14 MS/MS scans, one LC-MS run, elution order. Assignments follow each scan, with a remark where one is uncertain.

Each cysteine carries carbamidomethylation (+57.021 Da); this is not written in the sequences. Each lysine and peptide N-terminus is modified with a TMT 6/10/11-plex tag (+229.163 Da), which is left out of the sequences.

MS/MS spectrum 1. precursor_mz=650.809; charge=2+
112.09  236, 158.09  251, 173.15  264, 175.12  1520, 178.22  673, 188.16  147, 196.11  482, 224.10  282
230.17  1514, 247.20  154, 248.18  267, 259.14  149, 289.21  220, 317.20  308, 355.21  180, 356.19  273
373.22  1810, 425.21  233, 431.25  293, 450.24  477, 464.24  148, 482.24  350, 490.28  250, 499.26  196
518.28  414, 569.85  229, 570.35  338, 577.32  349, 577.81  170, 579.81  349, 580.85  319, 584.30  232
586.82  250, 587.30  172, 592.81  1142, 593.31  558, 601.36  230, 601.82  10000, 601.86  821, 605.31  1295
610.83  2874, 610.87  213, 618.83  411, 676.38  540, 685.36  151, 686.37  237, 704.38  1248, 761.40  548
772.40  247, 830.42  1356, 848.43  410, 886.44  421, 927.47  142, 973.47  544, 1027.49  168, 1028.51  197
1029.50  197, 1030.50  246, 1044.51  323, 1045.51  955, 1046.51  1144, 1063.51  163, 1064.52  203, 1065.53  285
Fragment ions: 112.09: Imm-R-NH3 | 158.09: y1-NH3 | 175.12: y1 | 230.17: intact tag | 259.14: y2-NH3 | 289.21: a1 | 317.20: b1 | 355.21: y3-H2O | 356.19: y3-NH3 | 373.22: y3 | 431.25: b2 | 490.28: a3 | 499.26: y5-H3PO4 | 518.28: b3 | 577.32: a4 | 587.30: b4-H2O | 601.82: parent-H3PO4^2 | 605.31: b4 | 676.38: a5 | 685.36: y7-H3PO4 | 686.37: b5-H2O | 704.38: b5 | 761.40: b6 | 772.40: y8-H3PO4 | 830.42: b7-H3PO4 | 886.44: y9-H3PO4 | 927.47: b8-H3PO4
Proposed peptide: SNSSVGS(+79.97)PTR
ID confidence: high, 99%
Cleavages seen: 8 of 9
Residues the ladder does not order: P8-T9

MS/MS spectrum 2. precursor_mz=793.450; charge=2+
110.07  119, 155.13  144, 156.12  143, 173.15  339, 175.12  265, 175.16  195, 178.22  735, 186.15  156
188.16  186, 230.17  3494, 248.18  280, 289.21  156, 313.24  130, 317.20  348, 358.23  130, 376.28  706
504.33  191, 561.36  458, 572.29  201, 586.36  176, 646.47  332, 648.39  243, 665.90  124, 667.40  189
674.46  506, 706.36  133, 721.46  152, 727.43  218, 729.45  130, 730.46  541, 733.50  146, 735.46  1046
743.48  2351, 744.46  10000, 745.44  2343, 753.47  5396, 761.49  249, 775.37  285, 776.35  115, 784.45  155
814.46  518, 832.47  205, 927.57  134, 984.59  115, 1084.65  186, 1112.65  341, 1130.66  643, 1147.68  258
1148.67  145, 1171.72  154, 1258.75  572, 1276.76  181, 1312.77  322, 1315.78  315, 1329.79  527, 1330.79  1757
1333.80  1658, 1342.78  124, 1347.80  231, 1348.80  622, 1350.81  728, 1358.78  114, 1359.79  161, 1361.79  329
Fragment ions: 230.17: intact tag | 289.21: a1 | 317.20: b1 | 376.28: y1 | 504.33: y2 | 561.36: y3 | 586.36: y7-H3PO4^2 | 646.47: a2 | 648.39: y4 | 674.46: b2 | 727.43: y5-H2O | 743.48: b3-H3PO4 | 744.46: parent-H3PO4^2 | 745.44: y5 | 784.45: parent-H2O^2 | 814.46: y6-H3PO4 | 927.57: b5-H3PO4 | 984.59: b6-H3PO4 | 1112.65: b7-H3PO4 | 1171.72: y7-H3PO4
Proposed peptide: SKS(+79.97)PSGQK
ID confidence: high, 99%
Cleavages seen: 7 of 7
Residues the ladder does not order: none

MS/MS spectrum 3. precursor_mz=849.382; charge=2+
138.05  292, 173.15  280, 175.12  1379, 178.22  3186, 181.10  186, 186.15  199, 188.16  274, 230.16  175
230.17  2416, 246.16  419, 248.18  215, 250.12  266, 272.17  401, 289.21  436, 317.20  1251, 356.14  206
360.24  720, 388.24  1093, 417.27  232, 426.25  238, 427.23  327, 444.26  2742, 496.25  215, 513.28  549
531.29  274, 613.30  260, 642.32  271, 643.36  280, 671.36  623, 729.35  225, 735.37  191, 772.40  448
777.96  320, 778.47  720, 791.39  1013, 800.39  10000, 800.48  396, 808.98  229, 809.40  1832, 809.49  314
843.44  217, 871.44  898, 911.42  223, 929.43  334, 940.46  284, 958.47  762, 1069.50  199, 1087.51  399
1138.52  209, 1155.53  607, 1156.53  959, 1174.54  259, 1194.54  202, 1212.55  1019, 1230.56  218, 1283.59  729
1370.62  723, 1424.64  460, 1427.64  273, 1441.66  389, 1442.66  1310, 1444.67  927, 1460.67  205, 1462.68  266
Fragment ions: 175.12: y1 | 230.17: intact tag | 246.16: y2 | 289.21: a1 | 317.20: b1 | 356.14: internal-PEE | 360.24: a2 | 388.24: b2 | 417.27: a3 | 426.25: y4-H2O | 427.23: y4-NH3 | 444.26: y4 | 513.28: y5-H3PO4 | 642.32: y6-H3PO4 | 643.36: a5 | 671.36: b5 | 729.35: y7-H3PO4 | 772.40: a6 | 800.39: b6 | 843.44: a7 | 871.44: b7 | 929.43: y9-H3PO4 | 940.46: b8-H2O | 958.47: b8 | 1069.50: b9-H2O | 1087.51: b9 | 1155.53: y11-H3PO4 | 1156.53: b10-H3PO4 | 1212.55: y12-H3PO4 | 1283.59: y13-H3PO4
Proposed peptide: SAGPEEASES(+79.97)PTAR
ID confidence: high, 99%
Cleavages seen: 10 of 13
Residues the ladder does not order: G3-E5, P11-T12

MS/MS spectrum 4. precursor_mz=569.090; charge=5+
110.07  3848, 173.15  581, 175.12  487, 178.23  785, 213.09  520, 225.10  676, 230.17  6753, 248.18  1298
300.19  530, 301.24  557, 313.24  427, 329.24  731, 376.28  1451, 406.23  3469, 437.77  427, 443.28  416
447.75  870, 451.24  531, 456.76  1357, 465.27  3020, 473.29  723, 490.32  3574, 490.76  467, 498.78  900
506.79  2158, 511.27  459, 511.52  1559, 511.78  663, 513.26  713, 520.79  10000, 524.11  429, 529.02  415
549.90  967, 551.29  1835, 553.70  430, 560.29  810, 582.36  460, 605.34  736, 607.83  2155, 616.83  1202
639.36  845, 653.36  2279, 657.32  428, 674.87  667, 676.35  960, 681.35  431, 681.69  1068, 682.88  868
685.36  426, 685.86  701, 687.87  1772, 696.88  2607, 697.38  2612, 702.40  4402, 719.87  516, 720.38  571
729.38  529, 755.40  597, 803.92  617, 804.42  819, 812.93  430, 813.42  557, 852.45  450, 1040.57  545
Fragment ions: 110.07: Imm-H | 213.09: internal-PD | 225.10: internal-SH | 230.17: intact tag | 300.19: b4^2 | 301.24: a1 | 329.24: b1 | 376.28: y1 | 406.23: b6^2 | 443.28: b3 | 447.75: b7-H2O^2 | 456.76: b7^2 | 473.29: y2-NH3 | 490.32: y2 | 511.78: b8-H2O^2 | 520.79: b8^2 | 551.29: y7-H3PO4^2 | 582.36: b4-NH3 | 605.34: y3 | 607.83: y8-H3PO4^2 | 653.36: b11^2 | 676.35: y9-H3PO4^2 | 687.87: b12-H2O^2 | 696.88: b12^2 | 697.38: b12^2 isotope | 702.40: y4 | 719.87: y10-H3PO4^2 | 720.38: y10-H3PO4^2 isotope | 755.40: y11-H3PO4^2 | 803.92: y12-H3PO4^2 | 804.42: y12-H3PO4^2 isotope | 852.45: y13-H3PO4^2 | 1040.57: b8
Proposed peptide: VGGRPDTQPPASHLCRT(+79.97)PDNK
ID confidence: low, 50%
Competing matches: VGGRPDTQPPAS(+79.97)HLCRTPDNK (low, 50%)
The site of the modification is ambiguous.

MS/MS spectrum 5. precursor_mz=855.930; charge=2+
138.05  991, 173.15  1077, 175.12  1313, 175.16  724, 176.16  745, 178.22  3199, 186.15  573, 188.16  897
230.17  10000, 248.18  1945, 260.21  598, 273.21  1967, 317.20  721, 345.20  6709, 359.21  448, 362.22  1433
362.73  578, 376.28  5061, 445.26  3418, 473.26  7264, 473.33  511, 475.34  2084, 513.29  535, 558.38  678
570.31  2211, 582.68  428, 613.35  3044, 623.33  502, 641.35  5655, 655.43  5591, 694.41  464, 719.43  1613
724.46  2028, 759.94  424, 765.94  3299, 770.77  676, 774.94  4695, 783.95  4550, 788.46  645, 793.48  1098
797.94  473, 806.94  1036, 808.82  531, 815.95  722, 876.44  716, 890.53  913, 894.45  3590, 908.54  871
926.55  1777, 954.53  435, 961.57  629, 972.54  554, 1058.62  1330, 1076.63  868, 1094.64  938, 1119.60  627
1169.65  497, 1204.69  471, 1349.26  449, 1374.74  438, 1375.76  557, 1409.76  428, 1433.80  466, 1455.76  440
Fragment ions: 230.17: intact tag | 317.20: a1 | 345.20: b1 | 376.28: y1 | 445.26: a2 | 473.26: b2 | 475.34: y2 | 558.38: y3-CH4SO | 570.31: b3 | 613.35: a4 | 623.33: b4-H2O | 641.35: b4 | 655.43: y4-CH4SO | 719.43: y4 | 788.46: y5-H3PO4 | 806.94: parent-H3PO4^2 | 894.45: b7-H3PO4 | 972.54: y7-H3PO4
Proposed peptide: DQPAPSS(+79.97)PM(+15.99)VK
ID confidence: fairly high, 85%
Competing matches: DQPAPS(+79.97)SPM(+15.99)VK (very low, 10%)
The site of the modification is ambiguous.
Cleavages seen: 7 of 10
Residues the ladder does not order: P5-S7, P8-M9

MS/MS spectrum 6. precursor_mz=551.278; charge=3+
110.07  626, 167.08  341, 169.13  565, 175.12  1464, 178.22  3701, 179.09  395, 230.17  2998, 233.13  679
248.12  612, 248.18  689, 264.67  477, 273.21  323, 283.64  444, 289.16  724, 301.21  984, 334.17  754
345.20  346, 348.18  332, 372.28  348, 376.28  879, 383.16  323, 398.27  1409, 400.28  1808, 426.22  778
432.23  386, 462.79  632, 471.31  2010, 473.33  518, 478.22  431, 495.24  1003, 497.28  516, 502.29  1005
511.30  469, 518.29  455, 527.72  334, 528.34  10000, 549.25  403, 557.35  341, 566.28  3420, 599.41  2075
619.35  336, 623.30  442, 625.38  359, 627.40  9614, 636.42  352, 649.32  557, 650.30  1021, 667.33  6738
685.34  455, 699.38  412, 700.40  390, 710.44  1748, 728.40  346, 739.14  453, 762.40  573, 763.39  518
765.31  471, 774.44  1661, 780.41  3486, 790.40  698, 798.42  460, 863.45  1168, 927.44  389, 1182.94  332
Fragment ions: 110.07: Imm-H | 175.12: y1 | 230.17: intact tag | 248.12: y4-H3PO4^2 | 273.21: a1 | 283.64: y5-H3PO4^2 | 289.16: y2 | 301.21: b1 | 334.17: y6-H3PO4^2 | 372.28: a2 | 383.16: y6^2 | 400.28: b2 | 426.22: y3 | 471.31: b3 | 495.24: y4-H3PO4 | 528.34: b4 | 566.28: y5-H3PO4 | 599.41: a5 | 627.40: b5 | 667.33: y6-H3PO4 | 710.44: b6-CH4SO | 765.31: y6 | 774.44: b6 | 780.41: y7-H3PO4 | 927.44: y8-H3PO4
Proposed peptide: AVAGVM(+15.99)ITAS(+79.97)HNR
ID confidence: high, 99%
Cleavages seen: 10 of 12
Residues the ladder does not order: T8-S10

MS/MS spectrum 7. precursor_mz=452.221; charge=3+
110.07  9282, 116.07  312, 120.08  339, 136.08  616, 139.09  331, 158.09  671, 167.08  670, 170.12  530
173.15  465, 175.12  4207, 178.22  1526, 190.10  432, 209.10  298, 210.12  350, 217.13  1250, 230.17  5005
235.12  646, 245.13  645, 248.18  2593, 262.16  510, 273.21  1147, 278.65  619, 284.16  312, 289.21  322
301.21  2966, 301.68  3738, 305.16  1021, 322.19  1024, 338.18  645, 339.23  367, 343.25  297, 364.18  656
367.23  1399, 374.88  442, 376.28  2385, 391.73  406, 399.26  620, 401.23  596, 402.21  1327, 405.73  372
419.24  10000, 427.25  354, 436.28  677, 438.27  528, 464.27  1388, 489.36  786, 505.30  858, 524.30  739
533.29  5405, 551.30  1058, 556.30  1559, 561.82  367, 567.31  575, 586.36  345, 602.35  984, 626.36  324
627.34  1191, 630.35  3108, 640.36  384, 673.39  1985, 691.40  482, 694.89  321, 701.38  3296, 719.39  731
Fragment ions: 110.07: Imm-H | 120.08: Imm-F | 136.08: Imm-Y | 158.09: y1-NH3 | 175.12: y1 | 209.10: internal-AH | 210.12: y3^2 | 217.13: internal-PF-CO | 230.17: intact tag | 235.12: internal-HP | 245.13: internal-PF | 273.21: a1 | 278.65: y4^2 | 301.21: b1 | 305.16: y2-NH3 | 322.19: y2 | 401.23: y3-H2O | 402.21: y3-NH3 | 419.24: y3 | 436.28: a2 | 464.27: b2 | 533.29: b3-H3PO4 | 556.30: y4 | 627.34: y5 | 630.35: b4-H3PO4 | 701.38: b5-H3PO4
Proposed peptide: AYS(+79.97)PAHPFR
ID confidence: high, 99%
Cleavages seen: 7 of 8
Residues the ladder does not order: S3-P4

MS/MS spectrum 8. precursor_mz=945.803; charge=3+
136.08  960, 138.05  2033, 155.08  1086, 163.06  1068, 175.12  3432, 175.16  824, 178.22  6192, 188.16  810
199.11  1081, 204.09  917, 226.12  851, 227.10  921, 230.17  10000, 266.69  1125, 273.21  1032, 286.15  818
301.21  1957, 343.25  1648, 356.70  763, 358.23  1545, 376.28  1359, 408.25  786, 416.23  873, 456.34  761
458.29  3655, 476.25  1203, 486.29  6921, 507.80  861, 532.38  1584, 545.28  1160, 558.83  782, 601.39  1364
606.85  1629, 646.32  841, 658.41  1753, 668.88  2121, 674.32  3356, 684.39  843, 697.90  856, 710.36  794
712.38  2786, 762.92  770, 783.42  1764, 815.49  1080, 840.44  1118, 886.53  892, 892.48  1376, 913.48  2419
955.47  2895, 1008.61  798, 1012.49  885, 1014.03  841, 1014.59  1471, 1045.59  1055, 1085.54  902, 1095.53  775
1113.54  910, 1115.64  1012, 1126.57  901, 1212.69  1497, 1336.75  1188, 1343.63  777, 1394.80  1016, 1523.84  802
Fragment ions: 155.08: internal-GP | 175.12: y1 | 199.11: internal-PT | 226.12: internal-QP | 227.10: internal-PE | 230.17: intact tag | 266.69: y2^2 | 273.21: a1 | 301.21: b1 | 358.23: b2 | 408.25: y5^2 | 458.29: a3 | 486.29: b3 | 507.80: y8^2 | 532.38: y2 | 606.85: y10^2 | 684.39: a5 | 697.90: y12-H3PO4^2 | 712.38: b5 | 783.42: b6 | 815.49: y5 | 840.44: b7 | 886.53: y6 | 955.47: b8 | 1012.49: b9 | 1014.59: y8 | 1085.54: a10 | 1095.53: b10-H2O | 1113.54: b10 | 1115.64: y9 | 1126.57: y21-H3PO4^2 | 1212.69: y10 | 1343.63: b12 | 1394.80: y12-H3PO4 | 1523.84: y13-H3PO4
Proposed peptide: AGQPEAGDGTTEIS(+79.97)PTGAAGPEKR
ID confidence: high, 99%
Cleavages seen: 17 of 23
Residues the ladder does not order: P4-E5, T11-E12, I13-S14, G17-A18, G20-E22

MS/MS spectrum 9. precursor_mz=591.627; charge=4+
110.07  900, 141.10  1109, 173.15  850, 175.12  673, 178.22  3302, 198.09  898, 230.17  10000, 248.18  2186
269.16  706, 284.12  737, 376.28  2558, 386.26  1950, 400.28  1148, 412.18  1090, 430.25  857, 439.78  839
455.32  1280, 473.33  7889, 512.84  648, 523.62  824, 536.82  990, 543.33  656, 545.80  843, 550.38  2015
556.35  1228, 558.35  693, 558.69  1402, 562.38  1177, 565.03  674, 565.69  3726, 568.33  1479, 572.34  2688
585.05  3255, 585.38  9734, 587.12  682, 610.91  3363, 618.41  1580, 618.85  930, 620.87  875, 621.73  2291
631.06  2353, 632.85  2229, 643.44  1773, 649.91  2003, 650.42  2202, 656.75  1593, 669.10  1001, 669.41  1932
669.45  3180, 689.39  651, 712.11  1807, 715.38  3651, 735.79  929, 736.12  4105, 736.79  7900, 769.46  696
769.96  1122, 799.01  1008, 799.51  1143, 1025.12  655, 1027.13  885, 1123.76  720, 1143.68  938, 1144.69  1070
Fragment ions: 230.17: intact tag | 376.28: y1 | 430.25: b2 | 455.32: y2-H2O | 473.33: y2 | 536.82: b6^2 | 543.33: b3 | 550.38: y9^3 | 562.38: y6^2 | 565.69: b10^3 | 572.34: b7^2 | 587.12: parent-H2O^4 | 610.91: y7^2 | 620.87: b8^2 | 631.06: b12^3 | 669.10: y13^3 | 669.45: y4 | 715.38: b5 | 1123.76: y6 | 1143.68: b7 | 1144.69: b7 isotope
Proposed peptide: EALGDKAPPKPVPK
ID confidence: high, 99%
Cleavages seen: 10 of 13
Residues the ladder does not order: G4-D5, P9-K10, P11-V12

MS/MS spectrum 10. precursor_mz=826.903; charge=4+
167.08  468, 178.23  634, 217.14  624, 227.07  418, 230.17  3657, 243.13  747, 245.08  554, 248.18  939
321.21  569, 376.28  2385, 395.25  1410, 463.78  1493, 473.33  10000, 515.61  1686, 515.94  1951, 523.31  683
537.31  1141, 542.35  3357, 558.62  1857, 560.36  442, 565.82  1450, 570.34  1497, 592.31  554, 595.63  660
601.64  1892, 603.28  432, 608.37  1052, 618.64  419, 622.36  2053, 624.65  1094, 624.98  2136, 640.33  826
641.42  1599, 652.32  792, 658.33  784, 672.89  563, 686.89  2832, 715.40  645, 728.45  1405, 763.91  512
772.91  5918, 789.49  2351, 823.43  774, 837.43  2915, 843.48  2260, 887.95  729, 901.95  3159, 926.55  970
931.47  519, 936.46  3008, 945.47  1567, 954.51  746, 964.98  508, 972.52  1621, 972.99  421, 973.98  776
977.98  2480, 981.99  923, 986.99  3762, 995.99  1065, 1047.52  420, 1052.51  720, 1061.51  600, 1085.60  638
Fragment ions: 227.07: internal-DE-H2O | 230.17: intact tag | 243.13: internal-LE | 245.08: internal-DE | 321.21: y4-H3PO4^2 | 376.28: y1 | 395.25: b3^2 | 463.78: b4^2 | 473.33: y2 | 515.61: b10^3 | 515.94: b10^3 isotope | 537.31: b5^2 | 542.35: y3-H3PO4 | 558.62: b11^3 | 565.82: b6^2 | 601.64: b12^3 | 622.36: b7^2 | 640.33: y3 | 641.42: y4-H3PO4 | 686.89: b8^2 | 715.40: b9^2 | 728.45: y5-H3PO4 | 763.91: b10-H2O^2 | 772.91: b10^2 | 789.49: b3 | 837.43: b11^2 | 843.48: y6-H3PO4 | 901.95: b12^2 | 926.55: b4 | 936.46: b13-H2O^2 | 945.47: b13^2 | 972.52: y7-H3PO4 | 986.99: b14-H2O^2 | 995.99: b14^2 | 1061.51: b15^2 | 1085.60: y8-H3PO4
Proposed peptide: SKDHFGLEGDEESTMLEDSVS(+79.97)PK
ID confidence: high, 99%
Cleavages seen: 16 of 22
Residues the ladder does not order: S1-D3, L16-V20

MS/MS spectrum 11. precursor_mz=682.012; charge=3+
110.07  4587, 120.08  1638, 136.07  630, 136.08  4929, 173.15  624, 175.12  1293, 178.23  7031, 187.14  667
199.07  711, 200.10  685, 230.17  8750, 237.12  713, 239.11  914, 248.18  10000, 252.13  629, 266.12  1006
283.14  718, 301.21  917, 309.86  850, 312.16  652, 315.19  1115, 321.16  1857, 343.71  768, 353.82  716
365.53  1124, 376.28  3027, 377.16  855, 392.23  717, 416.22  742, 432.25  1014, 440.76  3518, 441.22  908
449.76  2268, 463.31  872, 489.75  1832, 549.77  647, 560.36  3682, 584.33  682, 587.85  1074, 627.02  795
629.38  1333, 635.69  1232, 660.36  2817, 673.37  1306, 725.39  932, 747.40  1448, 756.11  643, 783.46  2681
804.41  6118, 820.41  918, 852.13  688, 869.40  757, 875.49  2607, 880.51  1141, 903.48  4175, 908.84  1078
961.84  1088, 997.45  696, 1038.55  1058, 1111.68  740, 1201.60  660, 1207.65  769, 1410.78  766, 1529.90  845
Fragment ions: 136.08: Imm-Y | 230.17: intact tag | 252.13: internal-PPG | 301.21: b1 | 315.19: y4-H3PO4^2 | 343.71: y5-H3PO4^2 | 376.28: y1 | 392.23: y6-H3PO4^2 | 432.25: b2 | 440.76: y7-H3PO4^2 | 441.22: y6^2 | 463.31: y2 | 489.75: y7^2 | 560.36: y3 | 629.38: y4-H3PO4 | 660.36: b4 | 747.40: b5 | 783.46: y6-H3PO4 | 804.41: b6 | 875.49: a7 | 880.51: y7-H3PO4 | 903.48: b7
Proposed peptide: AMLDSGVYPPGS(+79.97)PSK
ID confidence: high, 99%
Cleavages seen: 11 of 14
Residues the ladder does not order: L3-D4, P10-S12

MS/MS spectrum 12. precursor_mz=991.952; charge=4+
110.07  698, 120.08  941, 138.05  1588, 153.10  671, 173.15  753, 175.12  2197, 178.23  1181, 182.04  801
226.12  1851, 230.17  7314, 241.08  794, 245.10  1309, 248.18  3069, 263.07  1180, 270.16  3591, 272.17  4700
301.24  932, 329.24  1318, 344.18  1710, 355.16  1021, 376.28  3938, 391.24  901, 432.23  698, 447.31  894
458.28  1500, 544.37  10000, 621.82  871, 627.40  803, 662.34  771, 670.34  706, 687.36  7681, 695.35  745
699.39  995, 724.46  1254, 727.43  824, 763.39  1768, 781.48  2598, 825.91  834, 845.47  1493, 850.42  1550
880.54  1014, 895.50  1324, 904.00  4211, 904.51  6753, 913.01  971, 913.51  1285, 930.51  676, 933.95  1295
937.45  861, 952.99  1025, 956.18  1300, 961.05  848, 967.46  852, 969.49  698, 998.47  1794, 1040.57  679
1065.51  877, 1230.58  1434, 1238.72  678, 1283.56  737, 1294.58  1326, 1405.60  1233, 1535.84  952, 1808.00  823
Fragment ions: 120.08: Imm-F | 230.17: intact tag | 344.18: b4^2 | 376.28: y1 | 447.31: y2 | 544.37: y3 | 621.82: b10^2 | 627.40: y4-CH4SO | 670.34: b4-NH3 | 687.36: b4 | 695.35: b11^2 | 724.46: y5-CH4SO | 781.48: y6-CH4SO | 825.91: b13^2 | 845.47: y6 | 880.54: y7-CH4SO | 933.95: b15^2 | 967.46: parent-H3PO4^4 | 969.49: b7 | 998.47: b16^2 | 1283.56: b22-H3PO4^2 | 1405.60: y23^2
Proposed peptide: GREDPGQVSSFFNSEEAES(+79.97)GEDEDIVGPM(+15.99)PAK
ID confidence: fairly high, 90%
Cleavages seen: 12 of 31
Residues the ladder does not order: G1-D4, P5-Q7, V8-S9, F12-N13, S14-E15, A17-V26, G27-M29

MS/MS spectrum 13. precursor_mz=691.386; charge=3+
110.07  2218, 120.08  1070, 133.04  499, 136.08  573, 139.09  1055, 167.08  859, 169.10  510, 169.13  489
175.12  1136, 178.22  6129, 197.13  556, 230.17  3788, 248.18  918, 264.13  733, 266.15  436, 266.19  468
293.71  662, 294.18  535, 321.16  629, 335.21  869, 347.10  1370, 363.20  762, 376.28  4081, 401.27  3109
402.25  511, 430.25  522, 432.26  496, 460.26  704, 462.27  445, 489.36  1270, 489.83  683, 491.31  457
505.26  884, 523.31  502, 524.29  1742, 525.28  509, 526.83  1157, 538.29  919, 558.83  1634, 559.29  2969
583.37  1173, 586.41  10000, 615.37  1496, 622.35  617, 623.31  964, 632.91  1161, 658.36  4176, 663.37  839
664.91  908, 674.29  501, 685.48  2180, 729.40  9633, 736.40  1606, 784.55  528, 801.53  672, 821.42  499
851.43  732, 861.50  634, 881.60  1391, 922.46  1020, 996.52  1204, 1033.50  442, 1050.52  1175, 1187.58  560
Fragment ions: 169.10: internal-AP | 169.13: internal-PV-CO | 197.13: internal-PV | 230.17: intact tag | 293.71: y3^2 | 294.18: internal-PPV | 376.28: y1 | 402.25: a2 | 430.25: b2 | 489.36: y2 | 489.83: y7^2 | 559.29: b3 | 586.41: y3 | 658.36: b4 | 663.37: y10-H2O^2 | 685.48: y4 | 729.40: b5 | 784.55: y5 | 881.60: y6 | 996.52: b8-H3PO4
Proposed peptide: EAEVAPTS(+79.97)PPVVPLK
ID confidence: medium, 80%
Competing matches: EAEVAPT(+79.97)SPPVVPLK (very low, 15%)
The site of the modification is ambiguous.

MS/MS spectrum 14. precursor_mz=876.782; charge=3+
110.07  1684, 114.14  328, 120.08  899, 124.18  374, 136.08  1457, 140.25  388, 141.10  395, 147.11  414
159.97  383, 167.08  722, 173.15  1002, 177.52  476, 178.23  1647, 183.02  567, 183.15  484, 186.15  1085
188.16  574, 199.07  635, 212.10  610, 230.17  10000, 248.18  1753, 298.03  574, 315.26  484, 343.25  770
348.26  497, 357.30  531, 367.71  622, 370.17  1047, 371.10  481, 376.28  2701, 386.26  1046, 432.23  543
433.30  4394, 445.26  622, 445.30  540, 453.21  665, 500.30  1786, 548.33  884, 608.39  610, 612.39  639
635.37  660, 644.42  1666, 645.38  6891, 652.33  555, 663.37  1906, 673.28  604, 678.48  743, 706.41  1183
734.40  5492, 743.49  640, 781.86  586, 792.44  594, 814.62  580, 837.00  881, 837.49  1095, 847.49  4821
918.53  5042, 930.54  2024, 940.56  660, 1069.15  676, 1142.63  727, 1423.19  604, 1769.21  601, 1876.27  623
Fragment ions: 136.08: Imm-Y | 230.17: intact tag | 370.17: internal-PGSQ | 376.28: y1 | 386.26: b2 | 433.30: y2 | 500.30: b3 | 548.33: y3 | 635.37: a4 | 645.38: y4 | 663.37: b4 | 706.41: a5 | 734.40: b5 | 847.49: b6 | 918.53: b7 | 940.56: y7-H3PO4 | 1142.63: y9-H3PO4
Proposed peptide: GVNYALAPGSQTSDLS(+79.97)LPDGK
ID confidence: fairly high, 90%
Cleavages seen: 10 of 20
Residues the ladder does not order: G1-V2, P8-L17

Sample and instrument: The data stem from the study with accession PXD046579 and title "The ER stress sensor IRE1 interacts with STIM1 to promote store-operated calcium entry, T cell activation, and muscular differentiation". This sample is of Mus musculus origin. Lysis, trypsin digestion, TMT labelling, pooling, Fe-NTA phosphopeptide enrichment; nanoLC C18 180 min gradient on Orbitrap Fusion Lumos, DDA with HCD MS2 in Orbitrap. enzyme=trypsin. MS instrument: Orbitrap Fusion Lumos | fragmentation: HCD.